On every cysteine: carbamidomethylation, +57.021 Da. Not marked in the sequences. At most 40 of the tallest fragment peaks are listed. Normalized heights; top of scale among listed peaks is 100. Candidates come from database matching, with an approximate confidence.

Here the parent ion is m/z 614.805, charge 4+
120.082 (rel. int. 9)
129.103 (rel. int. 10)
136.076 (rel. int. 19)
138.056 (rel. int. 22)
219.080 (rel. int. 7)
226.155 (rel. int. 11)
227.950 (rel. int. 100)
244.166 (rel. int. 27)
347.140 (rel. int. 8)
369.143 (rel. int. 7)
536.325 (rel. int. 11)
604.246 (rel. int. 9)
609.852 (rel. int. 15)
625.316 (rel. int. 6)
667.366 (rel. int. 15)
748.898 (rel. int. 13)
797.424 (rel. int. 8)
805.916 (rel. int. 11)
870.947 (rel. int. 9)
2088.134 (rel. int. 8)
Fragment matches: 244.166 = y2 | 536.325 = y9++ | 609.852 = y10++ | 667.366 = y11++ | 748.898 = y12++ | 805.916 = y13++ | 219.080 = b2 | 347.140 = b3 | 604.246 = b5 | 129.103 = y1-H2O | 226.155 = y2-H2O | 120.082 = immonium F | 136.076 = immonium Y
Suggested sequence: AM(ox)QEQLENYDFSKFHSLKPK [0.90]
Monoisotopic mass: 2455.1842 Da
Backbone bonds with an ion: 9 of 19
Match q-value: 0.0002
Observed mass: 2455.191 Da

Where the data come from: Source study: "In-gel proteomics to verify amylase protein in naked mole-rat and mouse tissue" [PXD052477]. The study covers Mus musculus and Heterocephalus glaber. The study asks how naked mole-rat hearts handle glycogen under anoxia and whether amylase protein is present in naked mole-rat and mouse organs. Heart, liver and brain homogenates from both species were separated by SDS-PAGE, and bands in the expected amylase size ranges were excised and analysed by proteomics to verify amylase. Sample details: extract: in-gel tryptic digest. Enzymatic digestion was performed using trypsin. Note that the data were acquired on Orbitrap Exploris 480 with HCD fragmentation.